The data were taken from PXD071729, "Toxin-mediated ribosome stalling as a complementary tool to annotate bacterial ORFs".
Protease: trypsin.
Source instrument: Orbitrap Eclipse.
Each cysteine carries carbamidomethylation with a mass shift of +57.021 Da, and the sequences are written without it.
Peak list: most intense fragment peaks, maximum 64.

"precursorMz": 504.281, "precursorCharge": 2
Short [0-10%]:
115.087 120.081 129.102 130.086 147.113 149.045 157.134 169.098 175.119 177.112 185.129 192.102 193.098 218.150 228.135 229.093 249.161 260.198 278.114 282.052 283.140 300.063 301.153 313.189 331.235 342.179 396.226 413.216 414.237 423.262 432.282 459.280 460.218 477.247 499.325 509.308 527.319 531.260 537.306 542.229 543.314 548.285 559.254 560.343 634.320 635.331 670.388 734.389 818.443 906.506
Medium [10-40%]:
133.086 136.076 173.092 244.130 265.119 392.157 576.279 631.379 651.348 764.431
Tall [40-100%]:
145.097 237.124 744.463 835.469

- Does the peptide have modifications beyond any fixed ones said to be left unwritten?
  Nope.

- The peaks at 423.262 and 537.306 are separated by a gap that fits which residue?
  gap=114.044; residue=asparagine (N); residue mass=114.043

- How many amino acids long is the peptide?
  Number of residues: 9.

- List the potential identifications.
  1. TAALNNYIK	0.99

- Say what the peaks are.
  129.102  y1-H2O
130.086  y1-NH3
136.076  imm Y
145.097  a2
147.113  y1
157.134  int. AL-CO
173.092  b2
185.129  int. AL
228.135  int. LN
229.093  int. NN
244.130  b3
260.198  y2
278.114  int. NY
342.179  int. LNN
392.157  int. NNY
413.216  int. ALNN
423.262  y3
537.306  y4
634.320  y5-NH3
651.348  y5
764.431  y6
818.443  y7-NH3
835.469  y7
906.506  y8
Apparently also in the isolation window: TYLAQTLAK (2+, m/z 504.79): y2 218.150, b2 265.119, y3 331.235, y4 432.282, y5 560.343, y6 631.379, y7 744.463